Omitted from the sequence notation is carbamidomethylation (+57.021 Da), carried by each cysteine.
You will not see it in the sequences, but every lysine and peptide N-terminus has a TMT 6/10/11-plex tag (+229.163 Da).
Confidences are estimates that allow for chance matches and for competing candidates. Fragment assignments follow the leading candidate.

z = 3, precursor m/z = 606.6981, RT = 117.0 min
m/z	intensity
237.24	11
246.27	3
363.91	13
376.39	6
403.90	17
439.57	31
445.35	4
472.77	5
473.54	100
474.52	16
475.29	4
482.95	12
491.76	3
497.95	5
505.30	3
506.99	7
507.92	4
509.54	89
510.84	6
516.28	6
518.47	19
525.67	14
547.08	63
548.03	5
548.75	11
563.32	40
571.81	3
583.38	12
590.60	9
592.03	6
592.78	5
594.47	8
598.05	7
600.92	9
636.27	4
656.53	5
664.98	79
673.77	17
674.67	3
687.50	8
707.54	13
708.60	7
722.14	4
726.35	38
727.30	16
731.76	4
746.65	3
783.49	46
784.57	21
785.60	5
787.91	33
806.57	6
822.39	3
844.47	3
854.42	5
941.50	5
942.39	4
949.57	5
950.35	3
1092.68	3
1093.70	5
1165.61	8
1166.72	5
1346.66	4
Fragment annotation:
y(2): 246.27
y(4): 445.35
y(5): 516.28
y(7): 726.35
y(7)^2: 363.91
y(8): 783.49
y(9): 854.42
y(10): 941.50
y(11)^2: 506.99
b(4): 594.47
b(5): 707.54
b(6): 806.57
b(6)^2: 403.90
b(7)^2: 439.57
b(8)^2: 482.95
b(9)^2: 518.47
b(10): 1092.68
b(10)^2: 547.08
b(13)^2: 687.50
y(12)-H2O: 1093.70
a(3) or b(9)-H2O^2: 509.54
precursor-H2O^3: 600.92
b(5) M+1: 708.60
y(7) M+1: 727.30
y(8) M+1: 784.57
Peptide: LPPGIVASAGPIAQAAR
Match probability: 0.99
Modifications: only the fixed ones; Molecular formula: C79[13C]4H141N22[15N]O22; Theoretical neutral mass: 1817.0726 Da; Error: -0.1 ppm; Backbone bonds with an ion: 10 of 16; Protein match: PH domain-containing protein (PAPYR_1383, A0ABQ8UWR7); Protein positions: 298-314; Protein's organism: Paratrimastix pyriformis; Measured neutral mass: 1817.072 Da; Stretches of unproven order: L1-G4, P11-I12, Q14-A15, A16-R17

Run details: Sample source (organism): Paratrimastix pyriformis. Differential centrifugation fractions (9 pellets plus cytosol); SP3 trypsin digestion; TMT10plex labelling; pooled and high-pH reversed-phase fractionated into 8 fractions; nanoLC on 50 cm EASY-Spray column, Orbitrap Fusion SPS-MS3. Recorded for this sample: material: cells; tmt channels: differential centrifugation subcellular fractions (LOPIT). The protein sample was treated with trypsin for digestion. The mass spectrometer used was Orbitrap Fusion, with CID as the fragmentation method. Low-resolution MS/MS; allow 0.5 m/z on fragment masses.